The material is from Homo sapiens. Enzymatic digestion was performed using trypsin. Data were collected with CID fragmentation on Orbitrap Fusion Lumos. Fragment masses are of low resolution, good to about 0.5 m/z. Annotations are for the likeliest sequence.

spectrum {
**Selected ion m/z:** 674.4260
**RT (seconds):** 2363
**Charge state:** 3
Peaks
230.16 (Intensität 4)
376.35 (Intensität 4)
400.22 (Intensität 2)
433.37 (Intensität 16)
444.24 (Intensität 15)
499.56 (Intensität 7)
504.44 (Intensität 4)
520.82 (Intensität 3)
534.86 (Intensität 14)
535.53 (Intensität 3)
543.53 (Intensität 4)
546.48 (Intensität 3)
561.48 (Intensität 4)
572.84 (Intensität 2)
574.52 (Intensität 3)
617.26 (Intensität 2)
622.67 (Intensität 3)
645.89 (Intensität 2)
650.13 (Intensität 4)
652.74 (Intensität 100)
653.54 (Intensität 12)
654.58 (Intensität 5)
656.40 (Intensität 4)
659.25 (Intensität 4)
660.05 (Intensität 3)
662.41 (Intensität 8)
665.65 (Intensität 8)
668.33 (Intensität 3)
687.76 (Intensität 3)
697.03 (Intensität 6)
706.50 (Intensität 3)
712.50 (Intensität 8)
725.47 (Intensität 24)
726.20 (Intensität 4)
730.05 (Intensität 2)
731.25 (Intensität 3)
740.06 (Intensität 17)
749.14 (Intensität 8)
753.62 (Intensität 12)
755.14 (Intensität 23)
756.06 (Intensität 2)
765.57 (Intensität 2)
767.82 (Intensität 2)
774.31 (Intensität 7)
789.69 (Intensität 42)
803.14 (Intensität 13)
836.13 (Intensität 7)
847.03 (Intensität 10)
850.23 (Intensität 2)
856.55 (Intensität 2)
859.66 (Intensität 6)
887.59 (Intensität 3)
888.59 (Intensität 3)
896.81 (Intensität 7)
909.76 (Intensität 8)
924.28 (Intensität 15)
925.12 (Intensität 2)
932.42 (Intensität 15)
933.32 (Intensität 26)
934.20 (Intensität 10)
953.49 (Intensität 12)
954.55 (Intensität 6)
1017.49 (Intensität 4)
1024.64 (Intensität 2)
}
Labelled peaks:
y8 856.55
y9 +P 953.49
y10 +A 1024.64
y12++ +PK[TMT6plex] 740.06
y13++ +V 789.69
y14++ +D 847.03
b2 +[TMT6plex]-VD 444.24
b3 +V 543.53
b6++ +PK[TMT6plex]A 534.86
b10++ 697.03
b11++ +L 753.62
b12++ +V 803.14
b13++ +L 859.66
b14++ +E 924.28
y9 13C 954.55
Top hit: [TMT6plex]-VDVPK[TMT6plex]APGLGLVLER [firm, 99%]
Modified residues: a TMT 6/10/11-plex tag on the N-terminus and a TMT 6/10/11-plex tag on K5
Theoretical neutral mass: 2020.2450 Da
Error: +5.5 ppm
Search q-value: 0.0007
Source protein: Pseudouridylate synthase 1 homolog (PUS1, Q9Y606)
Position in protein: 323-337
Protein's organism: Homo sapiens
Order taken from the database: P4-K5, G8-G10